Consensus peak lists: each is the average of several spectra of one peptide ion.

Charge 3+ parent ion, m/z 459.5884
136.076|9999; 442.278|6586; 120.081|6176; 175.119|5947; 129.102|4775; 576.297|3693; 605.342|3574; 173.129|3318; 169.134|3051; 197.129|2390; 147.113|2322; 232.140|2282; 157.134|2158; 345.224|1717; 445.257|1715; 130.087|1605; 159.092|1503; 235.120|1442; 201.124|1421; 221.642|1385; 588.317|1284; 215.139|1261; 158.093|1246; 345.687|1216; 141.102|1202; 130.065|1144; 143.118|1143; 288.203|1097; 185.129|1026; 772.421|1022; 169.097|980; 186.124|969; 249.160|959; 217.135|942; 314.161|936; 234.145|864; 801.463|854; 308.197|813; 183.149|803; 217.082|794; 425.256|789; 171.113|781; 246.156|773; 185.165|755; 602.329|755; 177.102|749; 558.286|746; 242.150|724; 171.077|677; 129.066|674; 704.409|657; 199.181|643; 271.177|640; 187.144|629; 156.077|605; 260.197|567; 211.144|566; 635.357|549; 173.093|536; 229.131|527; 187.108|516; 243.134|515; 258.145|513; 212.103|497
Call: HPPLMPVYPVAR, probability 0.99
Elemental formula: C65H101N17O14S
Calculated mass: 1375.7435 Da
Backbone bonds with an ion: 9 of 11
Organism: Escherichia coli
Stretches of unproven order: H1-P2, P3-L4
Interpreted peaks: y(1) = 175.119; y(2) = 246.156; y(3) = 345.224; y(4) = 442.278; y(4)^2 = 221.642; y(5) = 605.342; y(6) = 704.409; y(7) = 801.463; b(2) = 235.120; b(4) = 445.257; b(5) = 576.297; b(7) = 772.421; y(1)-NH3 = 158.093; y(2)-NH3 = 229.131; y(4)-NH3 = 425.256; y(5)-NH3 = 588.317; b(3)-H2O = 314.161; b(5)-H2O = 558.286; VA-CO internal = 143.118; PV-CO internal = 169.134; VA internal = 171.113; PL-CO internal = 183.149; PV internal = 197.129; PL internal = 211.144; PPL internal = 308.197; PPLMPV internal = 635.357; imm(Y) = 136.076

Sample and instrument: Source species: Escherichia coli. For these spectra the fragmentation method was HCD.